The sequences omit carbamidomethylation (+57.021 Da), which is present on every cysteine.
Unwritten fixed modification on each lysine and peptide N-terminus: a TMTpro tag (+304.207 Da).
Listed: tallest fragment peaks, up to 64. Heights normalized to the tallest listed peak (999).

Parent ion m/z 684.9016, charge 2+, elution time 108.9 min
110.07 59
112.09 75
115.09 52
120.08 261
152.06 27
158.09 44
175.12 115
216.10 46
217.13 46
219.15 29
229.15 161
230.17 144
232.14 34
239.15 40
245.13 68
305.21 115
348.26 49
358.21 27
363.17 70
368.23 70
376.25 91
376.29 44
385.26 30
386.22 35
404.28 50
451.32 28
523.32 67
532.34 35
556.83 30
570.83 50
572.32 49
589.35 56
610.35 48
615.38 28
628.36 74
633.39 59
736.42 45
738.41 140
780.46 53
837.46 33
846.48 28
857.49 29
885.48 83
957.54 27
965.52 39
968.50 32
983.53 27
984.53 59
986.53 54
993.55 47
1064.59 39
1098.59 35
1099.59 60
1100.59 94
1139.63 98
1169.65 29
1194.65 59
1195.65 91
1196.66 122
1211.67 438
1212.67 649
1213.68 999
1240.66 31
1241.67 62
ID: VQTFPFLGR
Assignment confidence: secure, 99%
Close rivals: none
Mass error: +0.0 ppm
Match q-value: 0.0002
Protein match: DNA polymerase delta catalytic subunit (POLD1, P28340)
Taxon: Homo sapiens
Measured neutral mass: 1367.789 Da
Labelled peaks:
175.12 → y1+
232.14 → y2+
589.35 → y5+
736.42 → y6+
837.46 → y7+
965.52 → y8+
404.28 → b1+
532.34 → b2+
633.39 → b3+
780.46 → b4+
158.09 → y1-NH3+
572.32 → y5-NH3+
615.38 → b3-H2O+
376.29 → a1+
112.09 → immonium R-NH3
120.08 → immonium F
305.21 → cleaved tag

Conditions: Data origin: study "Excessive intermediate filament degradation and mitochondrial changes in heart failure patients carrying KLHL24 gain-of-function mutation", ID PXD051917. Sample: Homo sapiens. Digestion: trypsin. Run on Orbitrap Exploris 480, fragmented with HCD.